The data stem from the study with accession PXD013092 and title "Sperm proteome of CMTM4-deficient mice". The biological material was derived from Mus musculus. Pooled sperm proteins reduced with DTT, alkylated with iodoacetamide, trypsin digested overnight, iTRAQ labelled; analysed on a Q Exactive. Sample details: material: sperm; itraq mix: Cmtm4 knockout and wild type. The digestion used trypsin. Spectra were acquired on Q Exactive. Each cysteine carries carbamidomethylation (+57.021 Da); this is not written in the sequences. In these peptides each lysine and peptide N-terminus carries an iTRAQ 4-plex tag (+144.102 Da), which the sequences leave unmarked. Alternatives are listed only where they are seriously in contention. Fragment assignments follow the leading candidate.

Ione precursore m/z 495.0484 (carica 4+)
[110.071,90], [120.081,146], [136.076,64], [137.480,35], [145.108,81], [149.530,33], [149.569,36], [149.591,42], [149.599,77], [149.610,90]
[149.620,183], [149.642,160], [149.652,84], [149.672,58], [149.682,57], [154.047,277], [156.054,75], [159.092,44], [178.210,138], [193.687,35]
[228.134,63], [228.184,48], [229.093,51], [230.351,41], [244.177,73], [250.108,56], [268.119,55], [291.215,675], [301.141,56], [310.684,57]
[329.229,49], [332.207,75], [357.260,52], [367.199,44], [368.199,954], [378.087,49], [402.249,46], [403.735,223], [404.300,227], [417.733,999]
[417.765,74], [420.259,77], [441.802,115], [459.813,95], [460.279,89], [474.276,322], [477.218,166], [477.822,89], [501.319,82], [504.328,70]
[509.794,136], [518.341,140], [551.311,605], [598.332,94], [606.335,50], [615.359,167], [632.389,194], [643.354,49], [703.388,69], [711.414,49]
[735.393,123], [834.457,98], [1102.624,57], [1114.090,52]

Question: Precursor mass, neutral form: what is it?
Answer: 1976.164 Da [(m/z − 1.00728) × 4].

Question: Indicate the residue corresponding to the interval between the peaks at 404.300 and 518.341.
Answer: The gap is 114.041, which matches asparagine (N), residue mass 114.043.

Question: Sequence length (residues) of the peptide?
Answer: Its length is 16 residues.

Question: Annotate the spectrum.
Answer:
291.215  y1
404.300  y2
518.341  y3
632.389  y4
329.229  b2
310.684  b5²⁺
735.393  b6
368.199  b6²⁺
834.457  b7
417.733  b7²⁺
474.276  b8²⁺
509.794  b9²⁺
501.319  y3-NH3
615.359  y4-NH3
551.311  b10-H2O²⁺
228.134  int(LN)
229.093  int(NN)
110.071  immonium H
145.108  intact tag

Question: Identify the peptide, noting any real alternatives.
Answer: {"AIGPHDVLATLLNNLK": "99%"}

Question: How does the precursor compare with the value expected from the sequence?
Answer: We calculate m/z 495.0488, so the error is -0.9 ppm.